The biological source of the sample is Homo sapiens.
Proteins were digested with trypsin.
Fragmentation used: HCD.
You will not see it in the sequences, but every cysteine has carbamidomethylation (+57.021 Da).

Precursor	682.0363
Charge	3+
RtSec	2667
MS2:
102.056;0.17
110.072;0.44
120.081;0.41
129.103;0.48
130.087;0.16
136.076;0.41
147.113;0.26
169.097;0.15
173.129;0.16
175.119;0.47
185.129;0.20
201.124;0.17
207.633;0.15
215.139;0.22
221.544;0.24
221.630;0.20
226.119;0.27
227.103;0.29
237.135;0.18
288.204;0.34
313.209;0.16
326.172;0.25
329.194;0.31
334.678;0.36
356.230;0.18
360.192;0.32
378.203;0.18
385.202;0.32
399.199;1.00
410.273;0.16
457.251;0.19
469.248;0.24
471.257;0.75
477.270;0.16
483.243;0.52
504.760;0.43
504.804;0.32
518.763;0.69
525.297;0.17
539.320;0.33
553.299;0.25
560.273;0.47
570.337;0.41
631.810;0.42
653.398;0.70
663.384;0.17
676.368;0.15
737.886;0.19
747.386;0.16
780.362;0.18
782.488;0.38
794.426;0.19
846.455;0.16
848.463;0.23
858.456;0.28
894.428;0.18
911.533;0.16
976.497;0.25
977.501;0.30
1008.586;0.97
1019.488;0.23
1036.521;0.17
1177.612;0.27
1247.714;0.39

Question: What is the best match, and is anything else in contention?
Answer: RREPEEPAAPEVLLQPGR (confidence 0.99)

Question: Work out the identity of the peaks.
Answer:
102.056 → imm(E)
169.097 → PA internal
175.119 → y1
221.630 → b3(2+)
226.119 → QP internal
227.103 → EP internal
313.209 → b2
326.172 → PEV internal
329.194 → y3
334.678 → b5(2+)
399.199 → b6(2+)
457.251 → y4
483.243 → b8(2+)
518.763 → b9(2+)
570.337 → y5
631.810 → b11(2+)
737.886 → b13(2+)
780.362 → b6-17
782.488 → y7
794.426 → b14(2+)
858.456 → b15(2+)
911.533 → y8
1008.586 → y9
1019.488 → b9-17
1036.521 → b9
1247.714 → y12

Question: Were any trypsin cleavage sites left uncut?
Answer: Yes, 2: after R1 and R2.

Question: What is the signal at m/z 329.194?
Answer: Ion y3 is the peak at m/z 329.194: the last 3 residues (PGR), charge 1+.

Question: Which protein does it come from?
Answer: DENN domain-containing protein 11 (DENND11, A4D1U4), residues 49 to 66.

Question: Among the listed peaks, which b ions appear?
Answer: b2, b3, b5, b6, b8, b9, b11, b13, b14 and b15.